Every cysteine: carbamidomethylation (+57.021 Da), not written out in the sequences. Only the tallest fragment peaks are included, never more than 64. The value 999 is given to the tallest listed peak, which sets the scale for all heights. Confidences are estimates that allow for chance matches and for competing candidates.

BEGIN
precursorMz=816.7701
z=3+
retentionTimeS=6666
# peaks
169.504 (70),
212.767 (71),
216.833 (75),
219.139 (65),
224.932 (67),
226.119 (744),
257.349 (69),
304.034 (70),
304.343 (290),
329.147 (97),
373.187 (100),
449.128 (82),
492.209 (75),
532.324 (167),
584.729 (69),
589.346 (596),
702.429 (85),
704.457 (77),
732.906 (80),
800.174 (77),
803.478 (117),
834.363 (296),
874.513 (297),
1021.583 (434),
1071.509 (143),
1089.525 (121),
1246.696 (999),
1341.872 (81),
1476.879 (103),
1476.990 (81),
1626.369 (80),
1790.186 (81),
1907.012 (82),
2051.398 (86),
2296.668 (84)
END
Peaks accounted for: 1246.696 -> y11, 226.119 -> int. PQ, 589.346 -> y5, 1021.583 -> y9, 874.513 -> y8, 834.363 -> b7, 532.324 -> y4, 1071.509 -> b10-H2O, 1089.525 -> b10, 803.478 -> y7, 373.187 -> int. PQF, 329.147 -> int. AEQ, 702.429 -> y6, 492.209 -> int. YAEQ
Match: QDVYAEQLAAIPQFATLGPLFR - probable
Formula: C114H174N28O32
Mass error: +1.5 ppm
Bond coverage: 9 of 21
Stretches of unproven order: Q1-Q7, L8-A10, P12-Q13, P19-R22

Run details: Digestion was done with trypsin. The data come from Q Exactive.